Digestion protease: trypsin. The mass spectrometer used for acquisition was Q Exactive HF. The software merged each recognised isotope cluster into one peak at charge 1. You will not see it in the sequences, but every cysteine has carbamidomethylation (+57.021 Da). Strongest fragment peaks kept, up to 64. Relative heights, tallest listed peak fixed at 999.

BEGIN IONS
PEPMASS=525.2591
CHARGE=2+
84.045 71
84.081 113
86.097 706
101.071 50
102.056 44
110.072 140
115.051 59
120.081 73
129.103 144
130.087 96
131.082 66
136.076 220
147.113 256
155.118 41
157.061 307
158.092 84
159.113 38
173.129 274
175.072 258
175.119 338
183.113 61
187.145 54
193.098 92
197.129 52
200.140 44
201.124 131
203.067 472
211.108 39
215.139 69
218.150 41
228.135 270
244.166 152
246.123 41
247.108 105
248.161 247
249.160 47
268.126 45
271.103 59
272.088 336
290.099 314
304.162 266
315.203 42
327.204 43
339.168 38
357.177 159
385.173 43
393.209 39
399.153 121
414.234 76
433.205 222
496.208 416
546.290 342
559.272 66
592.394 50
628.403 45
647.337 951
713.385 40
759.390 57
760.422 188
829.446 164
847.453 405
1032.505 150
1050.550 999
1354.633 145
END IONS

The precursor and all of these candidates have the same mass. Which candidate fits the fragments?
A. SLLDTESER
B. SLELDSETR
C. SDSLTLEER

Candidate C, SDSLTLEER. Matches among the b and y ions: 3 for A, 2 for B and 9 for C.

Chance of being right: 0.99
What each peak is: y1 at 175.119, y2 at 304.162, y3 at 433.205, y4 at 546.290, y5 at 647.337, y6 at 760.422, y7 at 847.453, b2 at 203.067, b3 at 290.099, y1-NH3 at 158.092, y7-H2O at 829.446, b3-H2O at 272.088, b4-H2O at 385.173, a2 at 175.072, SL-CO internal at 173.129, SL-H2O internal at 183.113, LT-CO internal at 187.145, LT-H2O internal at 197.129, SL internal at 201.124, LT internal at 215.139, immonium E-H2O at 84.045, immonium L/I at 86.097, immonium E at 102.056